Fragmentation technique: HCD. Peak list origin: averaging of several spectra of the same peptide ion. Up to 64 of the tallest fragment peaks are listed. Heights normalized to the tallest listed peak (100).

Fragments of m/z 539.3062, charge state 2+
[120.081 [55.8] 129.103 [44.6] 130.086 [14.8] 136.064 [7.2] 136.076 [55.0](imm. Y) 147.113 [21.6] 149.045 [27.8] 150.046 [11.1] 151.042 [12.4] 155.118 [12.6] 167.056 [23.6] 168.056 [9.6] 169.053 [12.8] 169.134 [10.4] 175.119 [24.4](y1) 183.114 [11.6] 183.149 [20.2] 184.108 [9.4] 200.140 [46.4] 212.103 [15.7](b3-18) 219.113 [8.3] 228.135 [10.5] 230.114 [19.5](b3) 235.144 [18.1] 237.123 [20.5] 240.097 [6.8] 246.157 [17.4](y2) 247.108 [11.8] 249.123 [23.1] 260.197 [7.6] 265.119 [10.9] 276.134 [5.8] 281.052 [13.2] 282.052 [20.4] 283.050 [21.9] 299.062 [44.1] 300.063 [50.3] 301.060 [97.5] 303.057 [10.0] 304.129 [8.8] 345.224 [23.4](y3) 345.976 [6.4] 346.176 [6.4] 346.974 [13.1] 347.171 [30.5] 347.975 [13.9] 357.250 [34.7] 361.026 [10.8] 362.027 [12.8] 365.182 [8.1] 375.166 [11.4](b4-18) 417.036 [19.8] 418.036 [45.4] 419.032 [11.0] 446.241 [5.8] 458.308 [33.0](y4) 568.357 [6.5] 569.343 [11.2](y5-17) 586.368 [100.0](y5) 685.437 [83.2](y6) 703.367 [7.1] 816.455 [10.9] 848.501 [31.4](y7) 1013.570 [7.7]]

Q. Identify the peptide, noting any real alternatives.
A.
1. AGTYVQIVAR: 99%

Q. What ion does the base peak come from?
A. m/z: 586.368 | Ion: y5 | Description: the last 5 residues (QIVAR), charge 1+